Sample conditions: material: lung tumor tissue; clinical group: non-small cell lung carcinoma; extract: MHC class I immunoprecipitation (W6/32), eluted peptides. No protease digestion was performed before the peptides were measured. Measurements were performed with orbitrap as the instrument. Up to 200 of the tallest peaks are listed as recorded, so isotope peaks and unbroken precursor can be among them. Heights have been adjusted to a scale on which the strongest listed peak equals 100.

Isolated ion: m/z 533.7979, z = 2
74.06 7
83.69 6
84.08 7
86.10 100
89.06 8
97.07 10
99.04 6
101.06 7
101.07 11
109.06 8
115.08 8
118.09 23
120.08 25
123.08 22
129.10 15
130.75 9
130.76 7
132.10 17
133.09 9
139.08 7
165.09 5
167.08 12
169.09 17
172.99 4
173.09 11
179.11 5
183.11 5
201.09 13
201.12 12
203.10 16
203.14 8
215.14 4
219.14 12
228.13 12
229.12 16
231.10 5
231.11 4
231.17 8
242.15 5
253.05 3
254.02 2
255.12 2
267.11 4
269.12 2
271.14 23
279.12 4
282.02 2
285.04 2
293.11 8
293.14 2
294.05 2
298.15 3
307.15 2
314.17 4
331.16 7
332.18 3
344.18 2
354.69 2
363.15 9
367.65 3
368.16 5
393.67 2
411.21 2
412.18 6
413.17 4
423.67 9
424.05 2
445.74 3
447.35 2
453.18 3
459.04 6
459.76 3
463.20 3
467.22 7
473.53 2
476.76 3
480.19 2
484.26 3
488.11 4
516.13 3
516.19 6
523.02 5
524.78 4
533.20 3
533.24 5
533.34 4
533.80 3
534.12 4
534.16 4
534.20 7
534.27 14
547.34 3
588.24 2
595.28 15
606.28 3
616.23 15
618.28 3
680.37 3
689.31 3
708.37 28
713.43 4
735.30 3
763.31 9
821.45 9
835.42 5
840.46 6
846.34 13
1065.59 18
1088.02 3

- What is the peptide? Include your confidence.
  TEHVQLLQV (99%)

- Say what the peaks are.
  y1+ 118.09, b2+ 231.10, b3+ 368.16, b4+ 467.22, b5+ 595.28, b5++ 298.15, b6+ 708.37, b6++ 354.69, b7+ 821.45, y2-H2O+ 228.13, y2-NH3+ 229.12, a1+ 74.06, a2+ 203.10, a6+ 680.37, precursor++ 533.80, immonium L/I 86.10, immonium Q 101.07

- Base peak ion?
  The peak at m/z 86.10 comes from immonium L/I, that is, the immonium ion of leucine or isoleucine.